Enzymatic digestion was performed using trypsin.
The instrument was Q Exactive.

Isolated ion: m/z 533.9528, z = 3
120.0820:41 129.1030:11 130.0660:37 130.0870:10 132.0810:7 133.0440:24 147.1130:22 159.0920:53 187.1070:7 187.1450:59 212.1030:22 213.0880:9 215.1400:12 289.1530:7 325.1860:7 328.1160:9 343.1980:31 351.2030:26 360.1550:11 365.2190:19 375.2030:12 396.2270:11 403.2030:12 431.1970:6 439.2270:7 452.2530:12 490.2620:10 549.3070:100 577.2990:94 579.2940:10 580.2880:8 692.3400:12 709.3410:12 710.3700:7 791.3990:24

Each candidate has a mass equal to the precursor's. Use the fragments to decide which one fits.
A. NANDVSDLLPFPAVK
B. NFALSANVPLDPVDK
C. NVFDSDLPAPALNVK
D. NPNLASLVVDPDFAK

Final answer: D, NPNLASLVVDPDFAK.

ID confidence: 0.99
Identified fragments: y(1) +K = 147.1130 | y(3) +FA = 365.2190 | y(5) +PD = 577.2990 | y(5)^2+ = 289.1530 | y(7) +VD = 791.3990 | b(2) +NP = 212.1030 | b(4) +NL = 439.2270 | y(1)-18 = 129.1030 | y(1)-17 = 130.0870 | b(6)-18 = 579.2940 | internal PNL = 325.1860 | internal DPD = 328.1160 | internal PDF = 360.1550 | internal PNLA = 396.2270 | immonium F = 120.0820